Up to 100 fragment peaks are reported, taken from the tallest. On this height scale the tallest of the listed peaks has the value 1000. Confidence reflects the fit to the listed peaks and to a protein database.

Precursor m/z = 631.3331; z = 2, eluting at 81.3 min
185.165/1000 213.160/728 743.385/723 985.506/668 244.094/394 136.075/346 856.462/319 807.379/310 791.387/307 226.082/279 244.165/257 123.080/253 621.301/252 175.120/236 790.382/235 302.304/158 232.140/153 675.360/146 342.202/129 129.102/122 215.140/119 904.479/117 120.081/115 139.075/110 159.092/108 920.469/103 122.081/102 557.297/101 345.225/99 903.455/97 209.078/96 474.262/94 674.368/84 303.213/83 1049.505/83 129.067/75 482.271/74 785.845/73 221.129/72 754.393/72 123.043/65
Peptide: VLEIWM(ox)ELGR
Match confidence: 99%
Theoretical neutral mass: 1260.6536 Da
Mass error: -1.6 ppm
Share of listed intensity explained: 56%
Cleavages seen: 8 of 9
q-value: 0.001
Order not shown by the fragments: V1-L2
Fragment annotation: 175.120 [y1], 232.140 [y2], 345.225 [y3], 474.262 [y4], 621.301 [y5], 807.379 [y6], 920.469 [y7], 1049.505 [y8], 213.160 [b2], 342.202 [b3], 743.385 [y6-CH4SO], 856.462 [y7-CH4SO], 985.506 [y8-CH4SO], 185.165 [a2], 159.092 [imm. W]

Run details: This one is from Mus musculus. The sample: material: urine; treatment: untreated (before hormone pellet); time: 0 weeks. Digestion: trypsin. Fragment spectra were generated by HCD and measured on Q Exactive.